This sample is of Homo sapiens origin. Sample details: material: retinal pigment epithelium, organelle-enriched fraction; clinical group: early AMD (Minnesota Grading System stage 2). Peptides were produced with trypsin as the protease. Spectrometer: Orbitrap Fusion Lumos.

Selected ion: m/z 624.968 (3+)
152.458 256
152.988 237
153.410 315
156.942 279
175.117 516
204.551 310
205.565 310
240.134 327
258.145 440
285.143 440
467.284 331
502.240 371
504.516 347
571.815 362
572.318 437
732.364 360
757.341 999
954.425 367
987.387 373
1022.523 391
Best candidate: [Gln->pyro-Glu]-QKYPHHASAIMGHQER
Match confidence: 90%
PTMs: cyclisation to pyroglutamate on the N-terminus
Intensity explained: 34%
Backbone bonds with an ion: 5 of 15
Source protein: Sickle tail protein homolog (KIAA1217, Q5T5P2)
Organism: Homo sapiens
Measured neutral mass: 1871.882 Da
Stretches of unproven order: Q1-K2, Y3-A9, M11-G12, H13-E15
Fragment annotation: 175.12 is y1 | 240.13 is b2 | 285.14 is y4²⁺ | 502.24 is b9²⁺ | 757.34 is y6